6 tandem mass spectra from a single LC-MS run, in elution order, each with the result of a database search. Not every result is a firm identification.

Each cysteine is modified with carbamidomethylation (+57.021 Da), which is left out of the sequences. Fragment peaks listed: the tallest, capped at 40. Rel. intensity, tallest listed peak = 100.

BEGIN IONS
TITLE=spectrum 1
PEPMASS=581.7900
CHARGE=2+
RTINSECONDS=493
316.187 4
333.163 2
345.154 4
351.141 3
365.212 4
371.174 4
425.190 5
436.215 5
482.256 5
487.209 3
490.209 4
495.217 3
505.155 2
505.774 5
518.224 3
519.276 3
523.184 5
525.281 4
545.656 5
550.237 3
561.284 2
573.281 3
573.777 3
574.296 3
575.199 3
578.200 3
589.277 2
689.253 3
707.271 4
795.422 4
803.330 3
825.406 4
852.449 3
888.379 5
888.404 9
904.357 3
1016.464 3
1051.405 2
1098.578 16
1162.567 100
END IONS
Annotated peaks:
y5: 574.296
b4: 490.209
b5: 589.277
b8: 888.404
b9: 1016.464
b5-CH4SO: 525.281
a5: 561.284
parent-NH3^2+: 573.281
parent: 1162.567
parent-NH3^2+ isotope: 573.777
Call: RGEM[+15.9949]VPAMQK
Estimated confidence: probable, 90%
PTMs: oxidation on M4 | Molecular formula: C47H83N15O15S2

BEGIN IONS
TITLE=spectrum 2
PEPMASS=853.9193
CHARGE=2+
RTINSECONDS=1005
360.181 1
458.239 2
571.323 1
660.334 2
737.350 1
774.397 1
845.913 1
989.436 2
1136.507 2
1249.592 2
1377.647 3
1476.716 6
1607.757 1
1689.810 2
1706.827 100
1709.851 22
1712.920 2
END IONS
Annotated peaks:
y6: 737.350
y8: 989.436
y9: 1136.507
y10: 1249.592
y11: 1377.647
y12: 1476.716
y13: 1607.757
b4: 458.239
b5: 571.323
parent: 1706.827
Call: VMVQIFHDGNEVYR
Estimated confidence: probable, 90%
PTMs: none | Molecular formula: C76H115N21O22S

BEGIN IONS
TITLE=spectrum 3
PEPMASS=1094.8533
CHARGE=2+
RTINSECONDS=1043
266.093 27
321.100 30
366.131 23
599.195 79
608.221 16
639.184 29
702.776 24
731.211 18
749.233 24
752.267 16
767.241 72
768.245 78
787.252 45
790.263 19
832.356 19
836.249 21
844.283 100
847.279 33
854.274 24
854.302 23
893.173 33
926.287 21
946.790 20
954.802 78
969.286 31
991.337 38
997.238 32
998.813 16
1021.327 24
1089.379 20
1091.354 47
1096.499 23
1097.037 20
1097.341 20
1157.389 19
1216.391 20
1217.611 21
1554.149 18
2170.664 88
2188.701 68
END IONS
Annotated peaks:
y6: 599.195
y8: 787.252
y9: 844.283
y12: 1089.379
b6: 639.184
b8: 767.241
b9: 854.274
b10: 969.286
b8-H2O: 749.233
parent: 2188.701
Call: SCSCGSGASDMGGMGGMGGM[+15.9949]GMM
Estimated confidence: probable, 85%
PTMs: oxidation on M20 | Molecular formula: C77H129N25O33S8

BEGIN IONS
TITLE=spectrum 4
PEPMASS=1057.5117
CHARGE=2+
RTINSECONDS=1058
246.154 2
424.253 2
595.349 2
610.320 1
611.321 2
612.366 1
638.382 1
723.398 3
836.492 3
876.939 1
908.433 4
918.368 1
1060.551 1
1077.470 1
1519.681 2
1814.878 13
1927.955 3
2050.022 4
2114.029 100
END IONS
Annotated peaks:
y2: 246.154
y5: 611.321
y13: 1519.681
y16: 1814.878
y17: 1927.955
b7: 723.398
parent: 2114.029
PVVQ internal: 424.253
PVVQIT internal: 638.382
Call: ADIPVVQITTGTM[+15.9949]CHLDAR
Estimated confidence: probable, 90%
PTMs: oxidation on M13 | Molecular formula: C88H148N26O30S2

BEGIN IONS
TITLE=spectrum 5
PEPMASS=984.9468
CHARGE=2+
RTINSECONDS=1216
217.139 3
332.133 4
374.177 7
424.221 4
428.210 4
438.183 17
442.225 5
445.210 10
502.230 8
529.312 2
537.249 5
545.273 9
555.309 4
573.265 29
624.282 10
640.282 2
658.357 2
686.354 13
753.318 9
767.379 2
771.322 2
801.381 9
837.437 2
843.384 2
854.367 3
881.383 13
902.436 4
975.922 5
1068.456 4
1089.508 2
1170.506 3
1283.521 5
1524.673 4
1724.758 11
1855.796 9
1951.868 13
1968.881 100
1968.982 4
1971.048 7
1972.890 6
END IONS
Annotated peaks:
y3: 438.183
y4: 537.249
y5: 624.282
y6: 753.318
y7: 881.383
y10: 1283.521
y13: 1524.673
y15: 1724.758
y16: 1855.796
b3: 374.177
b4: 445.210
b5: 502.230
b6: 573.265
b7: 686.354
b8: 801.381
b9: 902.436
y15-NH3^2+: 854.367
a2: 217.139
a6: 545.273
a7: 658.357
parent-H2O^2+: 975.922
parent: 1968.881
Call: LMEAGALDTWQESVCMK
Estimated confidence: confident, 99%
PTMs: only the fixed ones | Molecular formula: C83H133N21O28S3

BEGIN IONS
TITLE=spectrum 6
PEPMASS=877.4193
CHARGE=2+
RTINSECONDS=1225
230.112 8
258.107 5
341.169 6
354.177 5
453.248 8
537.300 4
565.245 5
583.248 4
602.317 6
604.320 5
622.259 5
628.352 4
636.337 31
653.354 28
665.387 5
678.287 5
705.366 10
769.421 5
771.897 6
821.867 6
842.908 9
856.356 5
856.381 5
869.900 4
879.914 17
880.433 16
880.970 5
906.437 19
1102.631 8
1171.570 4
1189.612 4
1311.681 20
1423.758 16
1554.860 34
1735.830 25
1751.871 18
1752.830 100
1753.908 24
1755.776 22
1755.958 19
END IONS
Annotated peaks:
y5: 583.248
y11: 1189.612
b5: 565.245
b6: 622.259
b11: 1171.570
Call: LGYACGPEPLISAM[+15.9949]MK
Estimated confidence: unlikely, 30%
Other candidates: LGYACGPEPLISAMM[+15.9949]K [unlikely, 25%]
Too few site-determining ions to place the modification firmly.

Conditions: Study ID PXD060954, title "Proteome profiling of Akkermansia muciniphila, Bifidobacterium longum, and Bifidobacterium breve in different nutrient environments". The origin of the sample is Akkermansia muciniphila ATCC BAA-835. Recorded for this sample: strain: ATCC BAA-835; treatment: monoculture; medium: BHI base medium; material: cell pellet; time: 24 h. Proteolysis was carried out with trypsin. These spectra were measured on timsTOF Pro.